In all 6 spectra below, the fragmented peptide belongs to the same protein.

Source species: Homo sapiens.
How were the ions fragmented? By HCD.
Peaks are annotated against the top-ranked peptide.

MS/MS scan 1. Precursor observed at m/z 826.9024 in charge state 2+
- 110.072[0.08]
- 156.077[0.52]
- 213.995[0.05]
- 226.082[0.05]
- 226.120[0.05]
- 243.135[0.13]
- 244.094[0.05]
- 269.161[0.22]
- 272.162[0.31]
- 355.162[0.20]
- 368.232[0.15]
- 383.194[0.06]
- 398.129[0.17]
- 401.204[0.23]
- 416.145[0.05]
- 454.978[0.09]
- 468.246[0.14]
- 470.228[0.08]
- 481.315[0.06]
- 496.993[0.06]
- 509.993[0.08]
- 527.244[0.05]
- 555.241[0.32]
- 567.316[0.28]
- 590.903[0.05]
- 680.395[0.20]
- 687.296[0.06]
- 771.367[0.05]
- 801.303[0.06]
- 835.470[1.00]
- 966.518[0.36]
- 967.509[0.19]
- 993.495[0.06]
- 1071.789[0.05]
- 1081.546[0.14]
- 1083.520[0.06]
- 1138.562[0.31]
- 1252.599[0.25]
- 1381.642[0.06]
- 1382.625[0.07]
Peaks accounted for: 156.077 [y1 +H], 269.161 [y2 +I], 368.232 [y3 +V], 481.315 [y4 +I], 835.470 [y7 +PEQ], 966.518 [y8 +M], 1081.546 [y9 +D], 1138.562 [y10 +G], 1252.599 [y11 +N], 1381.642 [y12 +E], 272.162 [b3 +TGI], 401.204 [b4 +E], 687.296 [b7 +NGD], 383.194 [b4-H2O], 555.241 [b6-NH3], 801.303 [b8-NH3], 226.082 [int EN-H2O], 243.135 [int IE], 244.094 [int EN], 355.162 [int PEQ], 416.145 [int ENGD], 468.246 [int PEQI], 567.316 [int PEQIV], 110.072 [imm(H)]
Call: TGIENGDMPEQIVIH (0.99)

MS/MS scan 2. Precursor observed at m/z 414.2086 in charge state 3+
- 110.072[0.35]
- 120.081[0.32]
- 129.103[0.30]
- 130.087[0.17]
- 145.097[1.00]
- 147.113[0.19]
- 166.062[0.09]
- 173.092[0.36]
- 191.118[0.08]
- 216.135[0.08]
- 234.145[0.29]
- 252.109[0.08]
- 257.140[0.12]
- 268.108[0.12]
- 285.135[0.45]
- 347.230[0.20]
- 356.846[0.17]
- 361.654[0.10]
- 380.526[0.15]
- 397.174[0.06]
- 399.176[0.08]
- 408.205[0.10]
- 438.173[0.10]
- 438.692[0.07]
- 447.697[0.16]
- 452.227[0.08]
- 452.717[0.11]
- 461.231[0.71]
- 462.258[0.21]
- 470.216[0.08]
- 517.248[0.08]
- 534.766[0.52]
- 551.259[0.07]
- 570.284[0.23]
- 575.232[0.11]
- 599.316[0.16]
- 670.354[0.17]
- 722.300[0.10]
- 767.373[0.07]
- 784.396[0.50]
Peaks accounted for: 147.113 [y1 +K], 234.145 [y2 +S], 347.230 [y3 +L], 462.258 [y4 +D], 599.316 [y5 +H], 670.354 [y6 +A], 784.396 [y7 +N], 461.231 [y8++ +H], 534.766 [y9++ +F], 356.846 [y9+++], 570.284 [y10++ +A], 380.526 [y10+++], 173.092 [b2 +TA], 447.697 [b8++], 129.103 [y1-H2O], 130.087 [y1-NH3], 216.135 [y2-H2O], 767.373 [y7-NH3], 452.227 [y8-H2O++], 452.717 [y8-NH3++], 438.692 [b8-H2O++], 145.097 [a2], 408.205 [parent-H2O+++], 252.109 [int HN], 257.140 [int FH-CO], 285.135 [int FH], 399.176 [int FHN], 438.173 [int NAHD], 470.216 [int AFHN], 110.072 [imm(H)], 120.081 [imm(F)]
Call: TAFHNAHDLSK (0.99)

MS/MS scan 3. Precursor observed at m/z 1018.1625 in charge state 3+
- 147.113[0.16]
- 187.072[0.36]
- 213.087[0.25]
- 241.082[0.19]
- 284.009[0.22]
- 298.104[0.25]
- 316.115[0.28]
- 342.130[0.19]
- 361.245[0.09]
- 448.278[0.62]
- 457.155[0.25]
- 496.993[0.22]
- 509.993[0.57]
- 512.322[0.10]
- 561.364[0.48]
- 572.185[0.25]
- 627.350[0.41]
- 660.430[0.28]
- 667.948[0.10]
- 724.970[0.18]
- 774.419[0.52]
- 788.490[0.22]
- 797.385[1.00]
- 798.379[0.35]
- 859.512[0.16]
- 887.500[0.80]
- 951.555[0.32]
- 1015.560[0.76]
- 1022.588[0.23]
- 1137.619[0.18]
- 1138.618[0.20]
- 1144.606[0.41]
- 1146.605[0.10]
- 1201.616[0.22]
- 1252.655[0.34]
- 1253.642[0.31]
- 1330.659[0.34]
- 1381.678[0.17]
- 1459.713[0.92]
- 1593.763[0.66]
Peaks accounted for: 147.113 [y1 +K], 361.245 [y3 +TL], 448.278 [y4 +S], 561.364 [y5 +L], 660.430 [y6 +V], 788.490 [y7 +Q], 951.555 [y8 +Y], 1022.588 [y9 +A], 1137.619 [y10 +D], 1252.655 [y11 +D], 1381.678 [y12 +E], 1593.763 [y14 +PD], 797.385 [y14++], 512.322 [b4], 627.350 [b5 +D], 774.419 [b6 +F], 887.500 [b7 +L], 1015.560 [b8 +Q], 1144.606 [b9 +E], 1201.616 [b10 +G], 1330.659 [b11 +E], 1459.713 [b12 +E], 187.072 [int EG], 213.087 [int PD], 298.104 [int EGE-H2O], 316.115 [int EGE], 342.130 [int EPD], 457.155 [int PDED], 572.185 [int PDEDD], 1138.618 [y10 isotope]
Call: RLLEDFLQEGEEPDEDDAYQVLSTLK (0.99)

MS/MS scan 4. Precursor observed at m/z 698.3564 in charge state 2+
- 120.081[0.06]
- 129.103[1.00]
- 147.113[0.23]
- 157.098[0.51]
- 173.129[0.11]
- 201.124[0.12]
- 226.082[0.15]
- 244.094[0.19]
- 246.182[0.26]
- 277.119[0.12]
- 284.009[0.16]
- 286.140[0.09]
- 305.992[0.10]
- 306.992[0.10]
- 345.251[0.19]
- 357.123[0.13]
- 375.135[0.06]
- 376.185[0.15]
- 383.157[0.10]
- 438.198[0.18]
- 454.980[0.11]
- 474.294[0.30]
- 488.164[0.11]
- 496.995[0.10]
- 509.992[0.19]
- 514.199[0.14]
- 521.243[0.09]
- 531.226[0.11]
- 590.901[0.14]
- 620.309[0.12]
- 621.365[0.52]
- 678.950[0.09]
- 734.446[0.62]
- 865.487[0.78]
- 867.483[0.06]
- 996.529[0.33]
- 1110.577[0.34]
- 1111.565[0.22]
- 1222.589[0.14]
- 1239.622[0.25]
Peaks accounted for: 147.113 [y1 +K], 246.182 [y2 +V], 345.251 [y3 +V], 474.294 [y4 +E], 621.365 [y5 +F], 734.446 [y6 +L], 865.487 [y7 +M], 996.529 [y8 +M], 1110.577 [y9 +N], 1239.622 [y10 +E], 620.309 [y10++], 157.098 [b2 +GV], 286.140 [b3 +E], 531.226 [b5 +NM], 1222.589 [y10-NH3], 383.157 [b4-NH3], 514.199 [b5-NH3], 129.103 [a2], 226.082 [int EN-H2O], 244.094 [int EN], 277.119 [int FE], 357.123 [int ENM-H2O], 375.135 [int ENM], 376.185 [int FEV], 521.243 [int MLFE], 120.081 [imm(F)]
Call: GVENMMLFEVVK (0.99)

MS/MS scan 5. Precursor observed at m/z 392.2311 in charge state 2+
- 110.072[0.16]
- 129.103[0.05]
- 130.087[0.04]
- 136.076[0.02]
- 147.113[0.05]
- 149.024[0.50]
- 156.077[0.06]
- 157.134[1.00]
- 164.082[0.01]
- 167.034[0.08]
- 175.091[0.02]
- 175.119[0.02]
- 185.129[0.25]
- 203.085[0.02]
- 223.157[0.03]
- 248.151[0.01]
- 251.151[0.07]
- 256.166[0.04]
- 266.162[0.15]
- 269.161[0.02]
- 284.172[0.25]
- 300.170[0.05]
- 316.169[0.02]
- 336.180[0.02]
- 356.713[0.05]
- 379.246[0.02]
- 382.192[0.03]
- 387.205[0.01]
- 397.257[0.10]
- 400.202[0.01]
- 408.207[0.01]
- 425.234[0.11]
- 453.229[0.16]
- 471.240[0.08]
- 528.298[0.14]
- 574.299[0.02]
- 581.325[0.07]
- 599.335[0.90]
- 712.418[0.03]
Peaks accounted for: 147.113 [y1 +K], 284.172 [y2 +H], 397.257 [y3 +L], 528.298 [y4 +M], 599.335 [y5 +A], 300.170 [y5++], 712.418 [y6 +I], 356.713 [y6++], 185.129 [b2 +AI], 256.166 [b3 +A], 387.205 [b4 +M], 129.103 [y1-H2O], 130.087 [y1-NH3], 266.162 [y2-H2O], 379.246 [y3-H2O], 157.134 [a2], 175.091 [int AM-CO], 203.085 [int AM], 223.157 [int LH-CO], 251.151 [int LH], 316.169 [int IAM], 382.192 [int MLH], 453.229 [int AMLH], 110.072 [imm(H)]
Call: AIAMLHK (0.99)

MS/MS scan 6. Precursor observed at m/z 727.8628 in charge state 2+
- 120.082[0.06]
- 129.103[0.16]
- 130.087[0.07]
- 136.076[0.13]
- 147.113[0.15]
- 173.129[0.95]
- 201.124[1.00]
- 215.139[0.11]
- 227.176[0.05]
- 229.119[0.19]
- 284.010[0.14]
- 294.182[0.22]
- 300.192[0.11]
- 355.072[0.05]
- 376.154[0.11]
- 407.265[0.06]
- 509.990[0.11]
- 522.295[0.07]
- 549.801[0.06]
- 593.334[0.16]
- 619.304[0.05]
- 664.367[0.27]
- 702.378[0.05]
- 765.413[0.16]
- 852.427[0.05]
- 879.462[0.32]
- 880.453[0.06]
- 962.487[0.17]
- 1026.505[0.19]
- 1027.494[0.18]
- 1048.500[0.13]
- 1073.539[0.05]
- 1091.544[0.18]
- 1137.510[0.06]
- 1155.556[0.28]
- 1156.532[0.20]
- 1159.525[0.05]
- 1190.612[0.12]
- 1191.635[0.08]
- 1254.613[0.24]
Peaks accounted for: 147.113 [y1 +K], 294.182 [y2 +F], 407.265 [y3 +I], 522.295 [y4 +D], 593.334 [y5 +A], 664.367 [y6 +A], 765.413 [y7 +T], 879.462 [y8 +N], 1026.505 [y9 +M[+15.9949]], 1155.556 [y10 +E], 1254.613 [y11 +V], 201.124 [b2 +TV], 300.192 [b3 +V], 129.103 [y1-H2O], 130.087 [y1-NH3], 1091.544 [y10-CH4SO], 1137.510 [y10-H2O], 1190.612 [y11-CH4SO], 619.304 [y11-NH3++], 173.129 [a2], 229.119 [int VE], 376.154 [int VEM[+15.9949]], 120.082 [imm(F)]
Call: TVVEM[+15.9949]NTAADIFK (0.99)

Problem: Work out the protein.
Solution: Cohesin subunit SA-2 (STAG2, Q8N3U4).

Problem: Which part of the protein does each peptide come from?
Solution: GVENMMLFEVVK (78-89), RLLEDFLQEGEEPDEDDAYQVLSTLK (667-692), TAFHNAHDLSK (695-705), TGIENGDMPEQIVIH (718-732), TVVEMNTAADIFK (875-887), AIAMLHK (969-975).

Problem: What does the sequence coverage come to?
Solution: 84 of 1231 amino acid residues (7%).